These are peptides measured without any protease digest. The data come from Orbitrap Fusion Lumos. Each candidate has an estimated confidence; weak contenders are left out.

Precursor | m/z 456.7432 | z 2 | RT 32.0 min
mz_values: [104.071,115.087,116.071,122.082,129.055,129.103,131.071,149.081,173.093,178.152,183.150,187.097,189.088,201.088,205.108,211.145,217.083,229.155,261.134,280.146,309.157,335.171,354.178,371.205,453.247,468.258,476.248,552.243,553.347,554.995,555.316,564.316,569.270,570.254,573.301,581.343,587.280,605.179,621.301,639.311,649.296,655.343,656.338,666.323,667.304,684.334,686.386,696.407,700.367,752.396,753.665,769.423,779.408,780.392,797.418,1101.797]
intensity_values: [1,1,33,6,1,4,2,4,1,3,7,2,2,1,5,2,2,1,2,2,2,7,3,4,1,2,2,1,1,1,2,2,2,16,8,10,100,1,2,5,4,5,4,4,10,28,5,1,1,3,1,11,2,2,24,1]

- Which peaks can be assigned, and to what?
  116.071 y1
229.155 y2
696.407 y7
217.083 b2
587.280 b6
684.334 b7
797.418 b8
211.145 y2-H2O
569.270 b6-H2O
570.254 b6-NH3
666.323 b7-H2O
667.304 b7-NH3
779.408 b8-H2O
780.392 b8-NH3
189.088 a2
656.338 a7
769.423 a8
371.205 internal-KGGQ

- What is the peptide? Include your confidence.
  SEKGGQPLP (very high)

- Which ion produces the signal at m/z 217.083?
  m/z 217.083 is b2: the first 2 residues (SE), charge 1+.

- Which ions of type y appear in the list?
  y1, y2 and y7.